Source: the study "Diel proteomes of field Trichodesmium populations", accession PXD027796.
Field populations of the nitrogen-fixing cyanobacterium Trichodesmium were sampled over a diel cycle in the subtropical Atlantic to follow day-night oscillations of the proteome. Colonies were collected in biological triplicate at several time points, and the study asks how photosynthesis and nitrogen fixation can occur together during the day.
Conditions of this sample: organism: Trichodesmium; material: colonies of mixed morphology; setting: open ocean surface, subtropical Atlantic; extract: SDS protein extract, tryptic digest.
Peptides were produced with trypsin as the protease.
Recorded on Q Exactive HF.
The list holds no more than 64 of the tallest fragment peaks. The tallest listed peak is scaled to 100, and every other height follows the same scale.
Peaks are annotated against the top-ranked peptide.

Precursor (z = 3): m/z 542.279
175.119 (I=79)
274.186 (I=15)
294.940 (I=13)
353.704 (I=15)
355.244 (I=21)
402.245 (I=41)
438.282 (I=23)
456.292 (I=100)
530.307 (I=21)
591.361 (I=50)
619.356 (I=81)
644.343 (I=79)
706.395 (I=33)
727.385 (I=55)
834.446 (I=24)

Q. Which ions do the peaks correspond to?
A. 456.292 b4 | 619.356 b5 | 644.343 y5 | 175.119 y1 | 727.385 y6-CH4SO | 591.361 a5 | 402.245 y3 | 706.395 b6 | 834.446 b7 | 438.282 b4-H2O | 530.307 y4 | 355.244 b3 | 274.186 y2

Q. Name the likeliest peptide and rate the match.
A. RVVTYSQM(ox)NQQVR, 99%

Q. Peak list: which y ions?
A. y1, y2, y3, y4 and y5.

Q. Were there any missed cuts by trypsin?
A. 1 in total, after R1.

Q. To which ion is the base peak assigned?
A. The peak at m/z 456.292 is b4: the first 4 residues (RVVT), charge 1+.

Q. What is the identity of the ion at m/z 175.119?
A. The identity of the m/z 175.119 peak is y1: the last residue (R), charge 1+.